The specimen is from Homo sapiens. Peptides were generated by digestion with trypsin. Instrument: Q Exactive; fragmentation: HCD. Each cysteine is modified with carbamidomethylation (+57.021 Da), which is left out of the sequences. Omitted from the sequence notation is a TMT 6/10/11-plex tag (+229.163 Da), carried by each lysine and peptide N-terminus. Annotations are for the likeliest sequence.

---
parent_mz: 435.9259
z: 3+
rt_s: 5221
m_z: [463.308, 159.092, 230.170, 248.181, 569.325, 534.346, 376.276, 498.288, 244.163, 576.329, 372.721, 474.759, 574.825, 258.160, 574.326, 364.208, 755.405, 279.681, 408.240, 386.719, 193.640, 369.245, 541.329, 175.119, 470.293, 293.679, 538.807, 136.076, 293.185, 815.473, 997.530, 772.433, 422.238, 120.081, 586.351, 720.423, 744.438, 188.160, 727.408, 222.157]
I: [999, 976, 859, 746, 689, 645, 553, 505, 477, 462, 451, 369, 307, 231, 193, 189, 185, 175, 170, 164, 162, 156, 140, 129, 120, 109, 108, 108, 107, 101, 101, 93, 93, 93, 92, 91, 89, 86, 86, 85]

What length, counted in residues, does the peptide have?
It has 7 residues.

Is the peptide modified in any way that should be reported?
Nope.

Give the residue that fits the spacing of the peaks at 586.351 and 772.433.
For a gap of 186.082, the match is tryptophan (W), with residue mass 186.079.

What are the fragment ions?
376.276: y(1), 463.308: y(2), 534.346: y(3), 720.423: y(4), 193.640: b(1)^2, 258.160: b(2)^2, 586.351: b(3), 293.679: b(3)^2, 772.433: b(4), 386.719: b(4)^2, 422.238: b(5)^2, 498.288: b(2)-NH3, 569.325: b(3)-NH3, 755.405: b(4)-NH3, 744.438: a(4), 159.092: immonium W, 230.170: whole tag

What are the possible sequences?
  REAWASK (99%)

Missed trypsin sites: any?
The enzyme failed to cut after R1, giving a count of 1.